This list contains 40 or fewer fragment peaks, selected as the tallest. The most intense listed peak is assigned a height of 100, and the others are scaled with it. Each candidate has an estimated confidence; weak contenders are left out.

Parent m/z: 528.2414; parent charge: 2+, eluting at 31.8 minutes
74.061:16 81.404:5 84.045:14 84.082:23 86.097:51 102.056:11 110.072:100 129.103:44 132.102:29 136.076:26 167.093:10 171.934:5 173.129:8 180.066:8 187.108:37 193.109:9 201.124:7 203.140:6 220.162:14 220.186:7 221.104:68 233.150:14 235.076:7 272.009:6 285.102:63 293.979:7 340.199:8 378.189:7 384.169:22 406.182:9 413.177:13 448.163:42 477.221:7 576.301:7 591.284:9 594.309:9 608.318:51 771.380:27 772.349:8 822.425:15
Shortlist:
#1 M[+15.9949]HYPNGHAI | 99%
Formula: C46H66N14O13S | Calculated monoisotopic mass: 1054.4654 Da | Precursor mass error: +2.6 ppm | Taxon: Homo sapiens | Observed mass: 1054.468 Da
Annotation: y1 +I = 132.102, y2 +A = 203.140, y3 +H = 340.199, y6 +PNG = 608.318, y7 +Y = 771.380, b2 +M[+15.9949]H = 285.102, b3 +Y = 448.163, b2-CH4SO = 221.104, b3-CH4SO = 384.169, int PNGH = 406.182, int PNGHA = 477.221, imm L/I = 86.097, imm H = 110.072, imm Y = 136.076

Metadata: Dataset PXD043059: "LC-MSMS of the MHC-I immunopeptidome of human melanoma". The biological source of the sample is Homo sapiens. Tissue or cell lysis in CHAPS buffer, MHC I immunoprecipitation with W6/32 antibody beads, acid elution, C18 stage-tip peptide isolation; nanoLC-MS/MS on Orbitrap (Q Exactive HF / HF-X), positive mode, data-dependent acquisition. Protease: none.